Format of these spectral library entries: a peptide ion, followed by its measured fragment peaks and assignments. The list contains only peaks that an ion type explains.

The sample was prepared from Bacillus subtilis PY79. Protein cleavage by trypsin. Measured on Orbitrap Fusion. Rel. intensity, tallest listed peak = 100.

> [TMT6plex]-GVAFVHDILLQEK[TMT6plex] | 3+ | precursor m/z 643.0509
110.0716=31.64 = imm. H
120.0811=8.66 = imm. F
230.1709=49.60 = tag ion
376.2769=35.20 = y(1)
457.2985=10.76 = b(3)
505.3203=12.32 = y(2)
604.3677=36.52 = b(4)
633.3790=17.06 = y(3)
703.4363=41.20 = b(5)
746.4634=17.78 = y(4)
840.4999=16.29 = b(6)
859.5471=11.39 = y(5)
955.5214=100.00 = b(7)
1068.6069=12.25 = b(8)
Chance of being right: 99%

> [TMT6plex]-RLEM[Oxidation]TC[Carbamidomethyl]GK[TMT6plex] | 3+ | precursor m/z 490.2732
230.1704=68.51 = tag ion
376.2765=36.20 = y(1)
386.2708=13.98 = b(1)
433.2981=91.32 = y(2)
471.3604=17.58 = a(2)
482.3301=23.98 = b(2)-NH3
593.3295=100.00 = y(3)
600.4042=81.74 = a(3)
611.3731=49.15 = b(3)-NH3
628.3999=46.75 = b(3)
694.3770=16.85 = y(4)
Chance of being right: 99%